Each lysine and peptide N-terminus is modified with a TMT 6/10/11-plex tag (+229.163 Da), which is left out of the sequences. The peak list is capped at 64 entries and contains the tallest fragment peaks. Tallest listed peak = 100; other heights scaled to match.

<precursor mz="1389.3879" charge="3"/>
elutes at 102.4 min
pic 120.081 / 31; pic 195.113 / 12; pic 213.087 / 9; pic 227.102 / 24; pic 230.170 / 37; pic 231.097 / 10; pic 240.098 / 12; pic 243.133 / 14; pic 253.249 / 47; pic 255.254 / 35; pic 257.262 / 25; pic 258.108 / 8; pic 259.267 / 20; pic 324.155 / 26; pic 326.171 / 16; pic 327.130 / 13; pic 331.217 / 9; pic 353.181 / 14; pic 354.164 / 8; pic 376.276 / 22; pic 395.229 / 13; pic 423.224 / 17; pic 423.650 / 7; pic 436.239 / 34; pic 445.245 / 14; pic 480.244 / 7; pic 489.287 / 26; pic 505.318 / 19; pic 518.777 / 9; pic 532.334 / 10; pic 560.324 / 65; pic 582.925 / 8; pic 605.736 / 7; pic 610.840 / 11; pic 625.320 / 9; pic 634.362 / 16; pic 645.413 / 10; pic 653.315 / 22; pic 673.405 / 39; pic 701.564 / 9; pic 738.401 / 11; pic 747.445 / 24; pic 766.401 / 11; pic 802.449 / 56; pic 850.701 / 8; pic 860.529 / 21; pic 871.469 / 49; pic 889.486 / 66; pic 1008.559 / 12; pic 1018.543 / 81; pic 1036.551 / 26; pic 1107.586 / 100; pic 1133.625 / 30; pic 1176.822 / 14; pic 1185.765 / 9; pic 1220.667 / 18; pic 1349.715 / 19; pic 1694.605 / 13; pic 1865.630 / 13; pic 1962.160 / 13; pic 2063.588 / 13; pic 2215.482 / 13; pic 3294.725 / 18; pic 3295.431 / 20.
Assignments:
y1+ +K	376.28
y2+ +E	505.32
y3+ +E	634.36
y4+ +L	747.45
y5+ +I	860.53
y8+ +SAD	1133.63
b1+ +T	331.22
b3+ +AS	489.29
b4+ +A	560.32
b5+ +I	673.41
b6+ +E	802.45
b7+ +S	889.49
b8+ +F	1036.55
b9+ +A	1107.59
b10+ +L	1220.67
b11+ +E	1349.72
b7-H2O+	871.47
b8-H2O+	1018.54
a5+	645.41
a8+	1008.56
PP internal	195.11
ET-H2O internal	213.09
PE internal	227.10
ET internal	231.10
EQ-H2O internal	240.10
IE internal	243.13
EQ internal	258.11
PPE internal	324.16
PEV internal	326.17
PPEV internal	423.22
PPEVTE internal	653.32
Imm-F	120.08
cleaved tag	230.17
Top candidate: TASAIESFALEQLETNVAPPEVTELYSADILEEK, high, 90%
Modifications: only the fixed ones | Formula: C180[13C]8H299N39[15N]2O64 | Calculated mass: 4165.1612 Da | Precursor mass error: -4.6 ppm | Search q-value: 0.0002 | Organism: Pisum sativum | Measured neutral mass: 4165.142 Da | Order not fixed by the main ion series: A2-S3, Q12-Y26, S27-D29

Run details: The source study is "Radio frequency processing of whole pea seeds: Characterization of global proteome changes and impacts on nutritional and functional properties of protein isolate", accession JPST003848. organism=Lathyrus oleraceus subsp. oleraceus. The digestion used trypsin. Instrument | Q Exactive.